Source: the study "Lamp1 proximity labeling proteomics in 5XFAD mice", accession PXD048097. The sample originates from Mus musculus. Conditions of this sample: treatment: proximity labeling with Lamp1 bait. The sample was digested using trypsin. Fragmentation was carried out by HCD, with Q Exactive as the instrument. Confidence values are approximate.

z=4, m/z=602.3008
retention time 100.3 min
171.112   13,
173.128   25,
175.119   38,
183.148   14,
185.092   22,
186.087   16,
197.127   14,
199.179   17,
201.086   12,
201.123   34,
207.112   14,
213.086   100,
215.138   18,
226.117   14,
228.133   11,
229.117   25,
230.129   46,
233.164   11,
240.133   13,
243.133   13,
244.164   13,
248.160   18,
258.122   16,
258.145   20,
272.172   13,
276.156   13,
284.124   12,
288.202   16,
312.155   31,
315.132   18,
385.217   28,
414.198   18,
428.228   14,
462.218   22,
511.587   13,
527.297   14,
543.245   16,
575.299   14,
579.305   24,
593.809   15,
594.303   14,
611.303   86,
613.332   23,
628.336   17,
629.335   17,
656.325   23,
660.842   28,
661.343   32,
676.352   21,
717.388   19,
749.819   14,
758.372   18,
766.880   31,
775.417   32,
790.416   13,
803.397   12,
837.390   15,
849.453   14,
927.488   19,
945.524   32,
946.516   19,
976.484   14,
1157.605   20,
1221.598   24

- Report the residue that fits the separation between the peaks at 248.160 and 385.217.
  The interval measures 137.057 and matches histidine (H), residue mass 137.059.

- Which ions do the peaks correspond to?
  248.160 is y2; 385.217 is y3; 613.332 is y5; 849.453 is y7; 1221.598 is y10; 611.303 is y10^2+; 660.842 is y11^2+; 766.880 is y13^2+; 511.587 is y13^3+; 186.087 is b3; 315.132 is b4; 414.198 is b5; 543.245 is b6; 656.325 is b7; 803.397 is b8; 1157.605 is y10-64; 579.305 is y10-64^2+; 758.372 is y13-17^2+; 284.124 is internal APD; 312.155 is internal PDV; 661.343 is y11^2+ iso1

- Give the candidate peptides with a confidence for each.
  GGAEVQ(+0.98)IFAPDVPQM(+15.99)HVIDHTK [0.95]

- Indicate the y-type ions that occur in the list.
  y2, y3, y5, y7, y10, y11 and y13.